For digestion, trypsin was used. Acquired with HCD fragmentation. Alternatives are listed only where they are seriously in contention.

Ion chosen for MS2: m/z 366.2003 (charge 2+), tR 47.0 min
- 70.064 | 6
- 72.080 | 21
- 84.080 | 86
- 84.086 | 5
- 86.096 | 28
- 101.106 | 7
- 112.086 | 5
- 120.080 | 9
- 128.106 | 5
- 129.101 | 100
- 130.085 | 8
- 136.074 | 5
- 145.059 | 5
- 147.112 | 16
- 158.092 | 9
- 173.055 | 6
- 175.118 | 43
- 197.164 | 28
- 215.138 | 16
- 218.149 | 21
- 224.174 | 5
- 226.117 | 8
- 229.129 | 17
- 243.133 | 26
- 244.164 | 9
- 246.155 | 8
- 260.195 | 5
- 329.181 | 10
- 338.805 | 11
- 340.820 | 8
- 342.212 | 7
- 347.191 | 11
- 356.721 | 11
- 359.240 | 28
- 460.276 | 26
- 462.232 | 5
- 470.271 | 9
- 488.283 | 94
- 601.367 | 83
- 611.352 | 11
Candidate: DGVIEAK
Confidence in the match: high, 98%
Close rivals: none in contention
Modified residues: none; Formula: C31H54N8O12; Theoretical neutral mass: 730.3861 Da; Share of listed intensity explained: 42%; Bonds covered: 5 of 6; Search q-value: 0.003; Residues whose order the peaks leave open: D1-G2
Marked peaks: 147.112 y1, 218.149 y2, 347.191 y3, 460.276 y4, 173.055 b2, 129.101 y1-H2O, 130.085 y1-NH3, 329.181 y3-H2O, 145.059 a2, 72.080 imm. V, 84.080 imm. K-NH3, 86.096 imm. L/I, 101.106 imm. K